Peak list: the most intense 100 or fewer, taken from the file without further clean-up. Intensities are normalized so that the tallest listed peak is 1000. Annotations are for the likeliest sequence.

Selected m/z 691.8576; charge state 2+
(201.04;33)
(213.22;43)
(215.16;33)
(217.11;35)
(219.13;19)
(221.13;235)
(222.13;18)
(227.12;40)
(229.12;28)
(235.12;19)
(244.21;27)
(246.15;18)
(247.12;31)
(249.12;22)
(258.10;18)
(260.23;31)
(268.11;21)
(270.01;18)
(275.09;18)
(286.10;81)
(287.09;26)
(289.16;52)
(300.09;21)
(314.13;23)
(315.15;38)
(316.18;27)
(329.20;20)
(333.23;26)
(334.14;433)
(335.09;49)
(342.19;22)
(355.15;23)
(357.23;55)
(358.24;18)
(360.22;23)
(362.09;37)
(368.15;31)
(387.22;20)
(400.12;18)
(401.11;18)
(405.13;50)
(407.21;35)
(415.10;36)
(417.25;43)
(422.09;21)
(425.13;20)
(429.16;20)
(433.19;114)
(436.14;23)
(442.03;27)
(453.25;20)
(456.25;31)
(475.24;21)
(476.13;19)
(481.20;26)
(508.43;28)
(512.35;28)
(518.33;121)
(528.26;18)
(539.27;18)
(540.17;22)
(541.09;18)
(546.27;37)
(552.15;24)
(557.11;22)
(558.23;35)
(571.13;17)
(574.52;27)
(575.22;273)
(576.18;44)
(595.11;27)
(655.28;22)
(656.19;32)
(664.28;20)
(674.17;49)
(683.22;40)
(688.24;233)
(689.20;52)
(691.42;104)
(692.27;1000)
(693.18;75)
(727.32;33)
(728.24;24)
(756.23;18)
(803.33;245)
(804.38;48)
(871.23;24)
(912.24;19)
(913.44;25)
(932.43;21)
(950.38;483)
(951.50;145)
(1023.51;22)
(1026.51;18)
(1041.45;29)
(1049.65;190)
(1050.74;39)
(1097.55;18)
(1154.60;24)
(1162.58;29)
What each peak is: b2 (221.13); y2-NH3 (229.12); y2 (246.15); b3 (334.14); y3-H2O (342.19); y3 (360.22); y4-NH3 (400.12); a4 (405.13); b4-H2O (415.10); y4 (417.25); b4 (433.19); y5 (518.33); y6-NH3 (558.23); y6 (575.22); y6 13C (576.18); y7 (688.24); y7 13C (689.20); y8 (803.33); y8 13C (804.38); y9-H2O (932.43); y9 (950.38); y9 13C (951.50); b10 (1023.51); y10 (1049.65); y10 13C (1050.74); y11 (1162.58)
Call: GYLVFDIGTGNAR
Match probability: 99%
Modifications: none | Elemental formula: C62H95N17O19 | Precursor error: +1.2 ppm | Cleavages seen: 10 of 12 | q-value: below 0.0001 | Source protein: Putative sugar kinase YoaC (yoaC, O34861) | Organism: Bacillus subtilis | Precursor neutral mass: 1381.701 Da | Order taken from the database: G1-Y2, A12-R13

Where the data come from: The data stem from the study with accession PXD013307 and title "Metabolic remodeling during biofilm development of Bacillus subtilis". Organism of origin: Bacillus subtilis subsp. subtilis NCIB 3610 = ATCC 6051 = DSM 10. For digestion, trypsin was used. Frag. method: HCD. Fragments were measured at unit resolution, so match them within 0.5 m/z.